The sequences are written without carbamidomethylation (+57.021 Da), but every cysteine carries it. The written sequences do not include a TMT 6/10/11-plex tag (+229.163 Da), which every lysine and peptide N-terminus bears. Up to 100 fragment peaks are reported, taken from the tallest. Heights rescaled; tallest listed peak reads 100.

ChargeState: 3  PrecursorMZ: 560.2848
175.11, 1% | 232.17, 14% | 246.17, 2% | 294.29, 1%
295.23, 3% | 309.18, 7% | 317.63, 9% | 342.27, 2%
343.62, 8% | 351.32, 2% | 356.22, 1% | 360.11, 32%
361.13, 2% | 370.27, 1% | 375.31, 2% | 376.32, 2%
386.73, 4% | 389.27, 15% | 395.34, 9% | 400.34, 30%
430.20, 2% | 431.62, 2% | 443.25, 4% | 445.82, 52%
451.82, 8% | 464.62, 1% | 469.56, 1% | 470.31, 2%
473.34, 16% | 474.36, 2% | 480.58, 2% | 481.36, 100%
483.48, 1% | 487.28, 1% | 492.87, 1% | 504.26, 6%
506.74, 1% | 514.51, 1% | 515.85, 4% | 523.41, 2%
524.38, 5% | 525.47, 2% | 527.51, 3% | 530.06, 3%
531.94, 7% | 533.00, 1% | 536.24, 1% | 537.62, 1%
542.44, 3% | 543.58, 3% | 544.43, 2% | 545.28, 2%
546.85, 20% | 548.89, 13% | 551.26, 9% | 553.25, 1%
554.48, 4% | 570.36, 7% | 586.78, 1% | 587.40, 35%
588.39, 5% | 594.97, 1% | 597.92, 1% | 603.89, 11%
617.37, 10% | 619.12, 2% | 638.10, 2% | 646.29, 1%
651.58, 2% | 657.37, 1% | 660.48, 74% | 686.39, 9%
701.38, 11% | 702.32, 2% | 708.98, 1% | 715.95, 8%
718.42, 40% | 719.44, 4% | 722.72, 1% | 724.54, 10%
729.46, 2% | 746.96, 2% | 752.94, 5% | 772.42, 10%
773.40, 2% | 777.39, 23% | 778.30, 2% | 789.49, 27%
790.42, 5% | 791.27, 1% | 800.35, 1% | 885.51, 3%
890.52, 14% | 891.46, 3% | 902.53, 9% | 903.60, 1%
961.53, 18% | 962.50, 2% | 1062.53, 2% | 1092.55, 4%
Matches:
- CNLCLAMNLQGR	0.99
Formula: C65[13C]4H120N21[15N]O20S3; Theoretical neutral mass: 1677.8316 Da; Explained intensity: 75%; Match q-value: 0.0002; From protein: RING finger and CHY zinc finger domain-containing protein 1 (RCHY1, Q96PM5); Protein positions: 122-133; Taxon: Homo sapiens; Precursor neutral mass: 1677.833 Da; Order not fixed by the main ion series: C1-N2
Fragment assignments:
232.17: y2
360.11: y3 or y6²⁺
389.27: b4²⁺
395.34: y7²⁺
445.82: b5²⁺
451.82: y8²⁺
473.34: y4
474.36: y4 13C
481.36: b6²⁺
504.26: b2
531.94: y9²⁺
546.85: b7²⁺
570.36: y5-NH3
587.40: y5
603.89: b8²⁺
617.37: b3
660.48: b9²⁺
701.38: y6-NH3
702.32: y6-NH3 13C
718.42: y6
719.44: y6 13C
724.54: b10²⁺
752.94: b11²⁺
772.42: y7-NH3
773.40: y7-NH3 13C
777.39: b4
778.30: b4 13C
789.49: y7
790.42: y7 13C
885.51: y8-NH3
890.52: b5
891.46: b5 13C
902.53: y8
903.60: y8 13C
961.53: b6
962.50: b6 13C
1092.55: b7

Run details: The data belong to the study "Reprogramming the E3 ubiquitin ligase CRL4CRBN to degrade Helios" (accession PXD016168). The sample was obtained from Homo sapiens. Experimental condition: run type: fraction series; strain: Jurkat; material: cells; health: T-cell acute lymphoblastic leukemia cell line; time: 4 hours; tmt channels: vehicle (DMSO) x3, ALV1 1 µM, ALV2 1 µM; fraction: 24. Enzymatic digestion was performed using trypsin. MS instrument: Orbitrap Fusion Lumos | fragmentation: CID. Expect fragment mass errors of up to 0.5 m/z.